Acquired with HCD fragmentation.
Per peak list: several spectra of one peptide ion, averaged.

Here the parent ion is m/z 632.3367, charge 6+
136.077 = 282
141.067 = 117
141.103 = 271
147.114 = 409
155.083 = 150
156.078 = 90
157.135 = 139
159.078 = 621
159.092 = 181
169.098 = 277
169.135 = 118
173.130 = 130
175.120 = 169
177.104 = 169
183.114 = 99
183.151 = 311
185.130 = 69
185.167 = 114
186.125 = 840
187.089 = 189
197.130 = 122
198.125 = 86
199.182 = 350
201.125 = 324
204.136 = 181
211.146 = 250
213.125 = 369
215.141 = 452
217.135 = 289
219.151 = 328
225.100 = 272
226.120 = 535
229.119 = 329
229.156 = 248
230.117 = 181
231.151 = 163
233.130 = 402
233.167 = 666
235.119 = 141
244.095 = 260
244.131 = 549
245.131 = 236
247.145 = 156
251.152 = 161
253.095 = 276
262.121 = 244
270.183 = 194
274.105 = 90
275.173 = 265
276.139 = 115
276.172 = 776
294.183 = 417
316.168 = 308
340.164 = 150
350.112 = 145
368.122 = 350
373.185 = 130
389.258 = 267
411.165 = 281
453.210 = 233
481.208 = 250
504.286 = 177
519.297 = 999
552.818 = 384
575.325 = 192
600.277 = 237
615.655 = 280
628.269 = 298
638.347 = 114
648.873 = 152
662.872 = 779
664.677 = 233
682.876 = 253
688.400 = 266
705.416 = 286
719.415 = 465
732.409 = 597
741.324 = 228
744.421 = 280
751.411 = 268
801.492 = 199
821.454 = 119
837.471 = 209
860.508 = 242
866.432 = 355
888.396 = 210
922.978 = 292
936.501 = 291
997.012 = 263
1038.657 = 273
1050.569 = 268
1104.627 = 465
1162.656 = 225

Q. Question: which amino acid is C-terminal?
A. That is lysine (K).

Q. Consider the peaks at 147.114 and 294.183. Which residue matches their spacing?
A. Taking the difference yields 147.069, in agreement with phenylalanine (F), residue mass 147.068.

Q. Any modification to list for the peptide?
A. None.

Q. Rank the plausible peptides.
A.
- FKLDALLIHSGELFNVFLDDHPYPFKVNPQFK (0.99)

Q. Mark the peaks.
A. 519.30 y(4)+, 186.13 b(3)-H2O++, 662.87 b(12)++, 276.17 b(2)+, 732.41 y(6)+, 244.13 b(4)-NH3++, 1104.63 y(9)+, 719.42 b(13)++, 294.18 y(2)+, 147.11 y(1)+, 552.82 y(9)++, 866.43 y(14)++, 368.12 int DDH, 922.98 y(15)++, 136.08 imm. Y, 411.17 int HSGE, 615.66 y(15)+++, 751.41 y(12)++, 389.26 b(3)+, 682.88 y(11)++, 481.21 int LDDH, 860.51 y(7)+, 664.68 y(16)+++, 801.49 b(7)+, 575.33 b(5)+, 504.29 b(4)+, 340.16 int NPQ, 373.19 int PQF, 274.11 int SGE

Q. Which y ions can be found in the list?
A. y1, y2, y4, y6, y7, y9, y11, y12, y14, y15 and y16.

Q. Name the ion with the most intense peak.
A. At m/z 519.297: y(4)+, corresponding to the last 4 residues (PQFK), charge 1+.